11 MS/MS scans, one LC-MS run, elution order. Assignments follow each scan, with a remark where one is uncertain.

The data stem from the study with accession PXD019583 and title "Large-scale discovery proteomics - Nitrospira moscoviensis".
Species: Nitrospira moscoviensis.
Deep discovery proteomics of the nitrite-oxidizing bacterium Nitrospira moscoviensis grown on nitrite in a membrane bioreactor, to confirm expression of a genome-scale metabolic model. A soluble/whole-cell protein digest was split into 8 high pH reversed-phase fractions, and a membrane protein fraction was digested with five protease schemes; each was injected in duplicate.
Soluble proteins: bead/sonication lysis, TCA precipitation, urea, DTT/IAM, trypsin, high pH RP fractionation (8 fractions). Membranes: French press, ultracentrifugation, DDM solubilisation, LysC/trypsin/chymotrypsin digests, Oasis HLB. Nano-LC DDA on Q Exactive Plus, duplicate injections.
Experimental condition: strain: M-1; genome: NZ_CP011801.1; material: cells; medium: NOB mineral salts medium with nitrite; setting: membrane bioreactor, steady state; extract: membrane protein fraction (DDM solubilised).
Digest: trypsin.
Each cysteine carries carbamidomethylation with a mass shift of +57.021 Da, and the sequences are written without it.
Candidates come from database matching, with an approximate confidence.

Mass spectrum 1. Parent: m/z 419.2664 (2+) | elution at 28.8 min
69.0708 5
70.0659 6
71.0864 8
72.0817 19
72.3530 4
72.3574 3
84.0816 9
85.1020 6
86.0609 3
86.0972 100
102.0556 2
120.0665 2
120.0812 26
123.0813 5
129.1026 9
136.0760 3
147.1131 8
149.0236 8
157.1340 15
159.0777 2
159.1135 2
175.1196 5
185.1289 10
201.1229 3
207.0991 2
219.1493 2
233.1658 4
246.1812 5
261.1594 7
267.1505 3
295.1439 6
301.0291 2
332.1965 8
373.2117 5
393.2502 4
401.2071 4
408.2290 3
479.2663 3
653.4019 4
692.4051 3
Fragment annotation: no ion series assigned
Suggested sequence: no reliable match

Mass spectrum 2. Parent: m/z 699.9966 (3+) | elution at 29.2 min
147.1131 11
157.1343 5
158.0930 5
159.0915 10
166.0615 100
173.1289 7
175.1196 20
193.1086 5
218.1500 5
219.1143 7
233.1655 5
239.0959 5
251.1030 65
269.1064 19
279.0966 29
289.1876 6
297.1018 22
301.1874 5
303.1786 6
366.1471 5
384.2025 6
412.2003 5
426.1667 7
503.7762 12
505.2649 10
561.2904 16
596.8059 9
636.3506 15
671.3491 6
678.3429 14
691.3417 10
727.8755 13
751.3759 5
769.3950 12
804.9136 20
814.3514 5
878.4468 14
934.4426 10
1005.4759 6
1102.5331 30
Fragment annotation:
- 175.12: y1 +R
- 303.18: y2 +Q
- 636.35: y5 +VYA
- 751.38: y6 +D
- 503.78: y8²⁺ +RV
- 561.29: y9²⁺ +N[Deamidated]
- 596.81: y10²⁺ +A
- 678.34: y11²⁺ +Y
- 727.88: y12²⁺ +V
- 279.10: b2 +DY
- 426.17: b3 +F
- 158.09: y1-NH3
- 251.10: a2
- 366.15: internal-FAM[Oxidation]
Suggested sequence: DYFAM[Oxidation]VYAN[Deamidated]RVDVYAQR (99%)
Elemental formula: C94H136N24O29S

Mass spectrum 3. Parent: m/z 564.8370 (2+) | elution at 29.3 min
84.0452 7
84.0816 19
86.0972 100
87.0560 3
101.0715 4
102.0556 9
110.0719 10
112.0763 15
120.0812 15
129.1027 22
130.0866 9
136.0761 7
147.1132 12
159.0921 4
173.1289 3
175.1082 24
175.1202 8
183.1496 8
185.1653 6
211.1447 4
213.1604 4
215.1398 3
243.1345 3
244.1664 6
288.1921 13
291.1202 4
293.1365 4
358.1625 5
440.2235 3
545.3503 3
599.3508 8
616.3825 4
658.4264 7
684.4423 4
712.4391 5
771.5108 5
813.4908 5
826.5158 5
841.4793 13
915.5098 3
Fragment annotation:
- 175.12: y1 +R
- 658.43: y5
- 771.51: y6 +L
- 358.16: b3 +[Formyl]-LSE
- 841.48: b7
- 84.05: imm. E-H2O
- 84.08: imm. K-NH3
- 86.10: imm. L/I
- 102.06: imm. E
Suggested sequence: [Formyl]-LSELEKLIR (45%); alternatively something unlisted (55%)

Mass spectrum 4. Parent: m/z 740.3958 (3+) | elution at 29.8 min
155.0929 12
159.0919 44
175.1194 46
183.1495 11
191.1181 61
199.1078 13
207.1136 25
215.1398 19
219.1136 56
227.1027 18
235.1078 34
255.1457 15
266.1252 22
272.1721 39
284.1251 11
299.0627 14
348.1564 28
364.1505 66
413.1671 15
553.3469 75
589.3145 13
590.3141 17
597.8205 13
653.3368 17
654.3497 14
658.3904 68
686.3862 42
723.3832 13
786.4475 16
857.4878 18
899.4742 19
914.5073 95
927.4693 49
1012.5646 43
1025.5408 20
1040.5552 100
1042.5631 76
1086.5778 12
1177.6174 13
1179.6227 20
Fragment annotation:
- 175.12: y1 +R
- 658.39: y6
- 786.45: y7 +Q
- 857.49: y8 +A
- 914.51: y9 +G
- 1042.56: y10 +Q
- 1179.62: y11 +H
- 590.31: y11²⁺
- 927.47: b7
- 1040.56: b8 +L
- 1177.62: b9 +H
- 589.31: b9²⁺
- 653.34: b10²⁺ +Q
- 1025.54: y10-NH3
- 723.38: b6-H2O
- 899.47: a7
- 1012.56: a8
- 215.14: internal-LT
- 266.13: internal-HQ
- 159.09: imm. W
Suggested sequence: [Formyl]-QDRVLTWLHQGAQPSVTVR (25%); alternatively something unlisted (75%)

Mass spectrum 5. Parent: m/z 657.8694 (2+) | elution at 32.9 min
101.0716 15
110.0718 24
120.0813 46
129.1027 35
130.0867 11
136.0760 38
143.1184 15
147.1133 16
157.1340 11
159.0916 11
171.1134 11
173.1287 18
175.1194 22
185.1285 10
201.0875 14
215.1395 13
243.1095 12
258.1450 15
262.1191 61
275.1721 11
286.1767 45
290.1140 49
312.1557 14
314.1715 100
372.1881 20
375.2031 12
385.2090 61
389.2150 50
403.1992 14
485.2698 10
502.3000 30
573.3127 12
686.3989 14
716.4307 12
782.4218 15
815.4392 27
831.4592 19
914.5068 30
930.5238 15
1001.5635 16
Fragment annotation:
- 147.11: y1 +K
- 275.17: y2 +Q
- 389.22: y3 +N
- 502.30: y4 +I
- 716.43: y6 +TI
- 831.46: y7 +D
- 930.52: y8 +V
- 1001.56: y9 +A
- 201.09: b2 +[Formyl]-TA
- 314.17: b3 +I
- 385.21: b4 +A
- 129.10: y1-H2O
- 130.09: y1-NH3
- 258.15: y2-NH3
- 372.19: y3-NH3
- 485.27: y4-NH3
- 286.18: a3
- 143.12: internal-AV-CO
- 157.13: internal-AI-CO
- 171.11: internal-AV
- 185.13: internal-AI
- 215.14: internal-TI
- 243.11: internal-NQ
- 101.07: imm. Q
Suggested sequence: [Formyl]-TAIAVDTIINQK (90%)
Elemental formula: C57H99N15O20

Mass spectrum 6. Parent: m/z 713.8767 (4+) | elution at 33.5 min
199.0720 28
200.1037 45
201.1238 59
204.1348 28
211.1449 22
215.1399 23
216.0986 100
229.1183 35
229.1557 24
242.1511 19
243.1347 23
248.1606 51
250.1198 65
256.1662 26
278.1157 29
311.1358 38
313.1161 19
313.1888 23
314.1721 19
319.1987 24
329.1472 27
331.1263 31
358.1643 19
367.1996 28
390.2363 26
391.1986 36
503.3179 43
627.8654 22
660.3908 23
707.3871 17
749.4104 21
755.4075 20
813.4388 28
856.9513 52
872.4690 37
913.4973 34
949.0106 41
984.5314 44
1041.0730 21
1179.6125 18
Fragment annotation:
- 248.16: y2 +TK
- 319.20: y3 +A
- 390.24: y4 +A
- 503.32: y5 +L
- 627.87: y12²⁺
- 749.41: y15²⁺ +AGD
- 813.44: y17²⁺ +GA
- 856.95: y18²⁺ +S
- 913.50: y19²⁺ +L
- 949.01: y20²⁺ +A
- 984.53: y21²⁺ +A
- 1041.07: y22²⁺ +L
- 216.10: b2 +NT
- 331.13: b3 +D
- 199.07: b2-NH3
- 313.12: b3-H2O
- 200.10: internal-AQ
- 201.12: internal-LS
- 215.14: internal-LE-CO
- 229.12: internal-DL
- 242.15: internal-QL
- 243.13: internal-LE
- 256.17: internal-LAA
- 311.14: internal-EAQ-H2O
- 313.19: internal-AQL
- 314.17: internal-LEA
- 329.15: internal-EAQ
- 358.16: internal-DLE
Suggested sequence: NTDLEAQLAALSGAAGDKD[Dehydrated]RLAADLAATK (40%); alternatively NTDLEAQLAALSGAAGDKDRLAAD[Dehydrated]LAATK (40%); alternatively something unlisted (20%)
The fragments leave the site open.

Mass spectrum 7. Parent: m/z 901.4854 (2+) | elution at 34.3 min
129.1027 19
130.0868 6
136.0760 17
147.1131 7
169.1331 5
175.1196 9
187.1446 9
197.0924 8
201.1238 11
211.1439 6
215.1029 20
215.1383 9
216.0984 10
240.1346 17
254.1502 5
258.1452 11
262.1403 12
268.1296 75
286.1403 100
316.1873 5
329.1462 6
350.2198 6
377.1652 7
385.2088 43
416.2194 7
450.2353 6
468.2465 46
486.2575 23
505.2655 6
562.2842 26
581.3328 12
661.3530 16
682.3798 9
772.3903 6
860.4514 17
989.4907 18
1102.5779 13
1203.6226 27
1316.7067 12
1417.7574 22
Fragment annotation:
- 147.11: y1 +K
- 262.14: y2 +D
- 377.17: y3 +D
- 505.27: y4 +K
- 562.28: y5 +G
- 661.35: y6 +V
- 860.45: y8 +AQ
- 989.49: y9 +E
- 1102.58: y10 +I
- 1203.62: y11 +T
- 1316.71: y12 +L
- 1417.76: y13 +T
- 215.10: b2 +[Formyl]-VS
- 286.14: b3 +A
- 385.21: b4 +V
- 486.26: b5 +T
- 129.10: y1-H2O
- 130.09: y1-NH3
- 772.39: y7-NH3
- 197.09: b2-H2O
- 268.13: b3-H2O
- 468.25: b5-H2O
- 581.33: b6-H2O
- 682.38: b7-H2O
- 258.15: a3
- 187.14: internal-TL-CO
- 201.12: internal-VT
- 215.14: internal-TL
- 316.19: internal-TLT
- 329.15: internal-EAQ
Suggested sequence: [Formyl]-VSAVTLTIEAQVGKDDK (90%)
Elemental formula: C77H132N20O29

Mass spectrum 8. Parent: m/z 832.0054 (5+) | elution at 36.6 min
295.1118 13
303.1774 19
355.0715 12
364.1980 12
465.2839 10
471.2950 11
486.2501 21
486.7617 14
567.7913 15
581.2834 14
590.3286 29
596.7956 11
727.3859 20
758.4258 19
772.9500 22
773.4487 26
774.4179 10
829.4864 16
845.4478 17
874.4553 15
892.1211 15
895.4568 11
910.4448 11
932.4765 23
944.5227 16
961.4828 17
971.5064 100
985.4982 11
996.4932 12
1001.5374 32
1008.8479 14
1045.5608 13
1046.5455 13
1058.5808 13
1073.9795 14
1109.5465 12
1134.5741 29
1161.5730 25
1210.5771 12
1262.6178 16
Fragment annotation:
- 303.18: y2 +QR
- 590.33: y5 +SSL
- 727.39: y6 +H
- 364.20: y6²⁺
- 874.46: y7 +F
- 971.51: y8 +P
- 486.25: y8²⁺
- 1134.57: y9 +Y
- 567.79: y9²⁺
- 1262.62: y10 +Q
- 895.46: y14²⁺
Suggested sequence: LLFM[Oxidation]GGEIGQGREWAHDHSVEWDLLQYPFHSSLQR isolated at M+1 (50%); alternatively LLFM[Oxidation]GGEIGQ[Deamidated]GREWAHDHSVEWDLLQYPFHSSLQR (5%); alternatively something unlisted (45%)
A deamidated peptide is hard to tell from a heavier isotope of the unmodified one.

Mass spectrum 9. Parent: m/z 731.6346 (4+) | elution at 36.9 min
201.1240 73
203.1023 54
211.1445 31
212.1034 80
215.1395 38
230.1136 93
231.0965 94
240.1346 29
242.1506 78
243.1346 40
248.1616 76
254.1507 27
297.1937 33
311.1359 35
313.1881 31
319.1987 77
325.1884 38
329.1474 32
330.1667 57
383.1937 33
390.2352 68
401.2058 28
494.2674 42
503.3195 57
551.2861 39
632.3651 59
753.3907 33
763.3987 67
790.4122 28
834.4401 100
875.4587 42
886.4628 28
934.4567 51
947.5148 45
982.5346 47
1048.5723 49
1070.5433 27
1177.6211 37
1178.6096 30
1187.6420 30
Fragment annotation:
- 248.16: y2 +TK
- 319.20: y3 +A
- 390.24: y4 +A
- 503.32: y5 +L
- 632.37: y6 +E
- 763.40: y7 +M
- 834.44: y8 +A
- 947.51: y9 +L
- 1048.57: y10 +T
- 1177.62: y11 +E
- 1070.54: y21²⁺
- 230.11: b3 +AAS
- 212.10: b3-H2O
- 325.19: b4-H2O
- 201.12: internal-SL
- 203.10: internal-ET-CO
- 215.14: internal-TL
- 231.10: internal-ET
- 242.15: internal-QL
- 243.13: internal-LE
- 311.14: internal-EAQ-H2O
- 313.19: internal-AQL
- 329.15: internal-EAQ
- 330.17: internal-SLE
- 401.21: internal-ASLE
Suggested sequence: AASLEAQLAGLQGISGEKETLAMELAATK plus a sodium ion in place of a proton (+21.982 Da), site not determined (40%); alternatively something unlisted (60%)

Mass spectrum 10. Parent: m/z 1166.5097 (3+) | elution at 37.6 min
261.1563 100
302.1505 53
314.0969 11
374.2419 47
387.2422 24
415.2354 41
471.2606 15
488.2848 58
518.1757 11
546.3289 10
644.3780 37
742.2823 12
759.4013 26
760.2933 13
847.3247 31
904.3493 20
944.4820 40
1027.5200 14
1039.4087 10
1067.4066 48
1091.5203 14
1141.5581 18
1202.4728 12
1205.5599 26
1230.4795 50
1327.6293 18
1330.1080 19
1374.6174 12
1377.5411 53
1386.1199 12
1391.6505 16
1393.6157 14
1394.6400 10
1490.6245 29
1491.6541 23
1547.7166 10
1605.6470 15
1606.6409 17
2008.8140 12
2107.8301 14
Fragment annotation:
- 261.16: y3 +GGK
- 374.24: y4 +L
- 488.28: y5 +N
- 644.38: y7 +GV
- 759.40: y8 +D
- 944.48: y10 +GQ
- 1091.52: y11 +M[Oxidation]
- 1205.56: y12 +N
- 1391.65: y13 +W
- 1547.72: y15 +GV
- 760.29: b6
- 847.32: b7 +S
- 904.35: b8 +G
- 1067.41: b9 +Y
- 1230.48: b10 +Y
- 1377.54: b11 +F
- 1490.62: b12 +I
- 1605.65: b13 +D
- 471.26: y5-NH3
- 1027.52: y11-CH4SO
- 1141.56: y12-CH4SO
- 1374.62: y13-NH3
- 742.28: b6-H2O
- 1039.41: a9
- 1202.47: a10
- 1606.64: b13 iso1
Suggested sequence: [Formyl]-YDQTSHSGYYFIDSEEGVWNM[Oxidation]GQDGVNLGGK (50%); alternatively YDQTS[Formyl]HSGYYFIDSEEGVWNM[Oxidation]GQDGVNLGGK (10%); alternatively YDQT[Formyl]SHSGYYFIDSEEGVWNM[Oxidation]GQDGVNLGGK (5%); alternatively something unlisted (35%)
The fragments leave the site open.

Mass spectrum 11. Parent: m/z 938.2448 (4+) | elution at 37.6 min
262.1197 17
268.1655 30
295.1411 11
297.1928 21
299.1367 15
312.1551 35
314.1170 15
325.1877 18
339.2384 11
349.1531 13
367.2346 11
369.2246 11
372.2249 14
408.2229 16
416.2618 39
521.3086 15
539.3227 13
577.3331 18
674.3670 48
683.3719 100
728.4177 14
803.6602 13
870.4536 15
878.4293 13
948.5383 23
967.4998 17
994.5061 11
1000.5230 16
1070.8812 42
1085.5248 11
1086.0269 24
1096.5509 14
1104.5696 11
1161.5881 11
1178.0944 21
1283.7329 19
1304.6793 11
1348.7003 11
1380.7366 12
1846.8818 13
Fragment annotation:
- 416.26: y4
- 577.33: y10²⁺
- 683.37: y12²⁺ +PD
- 1104.57: y19²⁺
- 1304.68: y23²⁺
- 1070.88: y28³⁺
- 539.32: b6
- 1348.70: y12-NH3
- 674.37: y12-H2O²⁺
- 268.17: b3-H2O
- 521.31: b6-H2O
- 312.16: internal-VPD
- 325.19: internal-APGV
- 349.15: internal-YQG
Suggested sequence: LTAPGVPDVYQGTELWELSLVDPDNRRPVDVAAR isolated at M+1 (60%); alternatively something unlisted (40%)